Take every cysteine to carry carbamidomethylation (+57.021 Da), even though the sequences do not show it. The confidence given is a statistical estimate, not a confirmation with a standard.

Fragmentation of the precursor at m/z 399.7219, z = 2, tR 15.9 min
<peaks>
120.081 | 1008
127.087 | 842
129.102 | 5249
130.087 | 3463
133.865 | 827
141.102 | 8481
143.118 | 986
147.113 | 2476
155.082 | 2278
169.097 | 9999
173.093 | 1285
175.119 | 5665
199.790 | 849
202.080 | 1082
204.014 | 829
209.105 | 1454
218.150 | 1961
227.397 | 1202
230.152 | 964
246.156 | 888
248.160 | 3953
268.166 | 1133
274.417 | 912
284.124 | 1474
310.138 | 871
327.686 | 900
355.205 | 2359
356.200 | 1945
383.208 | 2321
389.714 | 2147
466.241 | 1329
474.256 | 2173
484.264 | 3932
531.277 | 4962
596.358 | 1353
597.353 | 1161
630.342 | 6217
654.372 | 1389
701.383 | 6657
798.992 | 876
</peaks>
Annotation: 169.097 is b2, 141.102 is a2, 701.383 is y7, 630.342 is y6, 129.102 is y1-18, 531.277 is y5, 248.160 is y2, 130.087 is y1-17, 147.113 is y1, 155.082 is internal GP, 474.256 is y4, 284.124 is internal GPE, 268.166 is b3, 230.152 is y2-18, 127.087 is internal GP-28
Assignment: PAVGPETK, 99%
Theoretical neutral mass: 797.4283 Da
Mass error: +1.2 ppm
Intensity explained: 60%
Bonds covered: 6 of 7
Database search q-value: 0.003
Protein match: Ferrienterobactin receptor (fepA, P05825)
Location: 664-671
Organism: Escherichia coli
Cleavage: one end was not made by the enzyme
Stretches of unproven order: P5-E6

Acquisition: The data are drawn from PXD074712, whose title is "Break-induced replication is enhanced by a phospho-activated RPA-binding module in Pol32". Species in the dataset: Escherichia coli and Saccharomyces cerevisiae. Sample conditions: material: recombinant Trx-Pol32 RBM (aa 248-264) fusion protein expressed in E. coli; treatment: in vitro kinase reaction with TAP-tagged Cdc5. Digested with trypsin. Spectra were acquired by HCD fragmentation; the instrument was Orbitrap Exploris 480.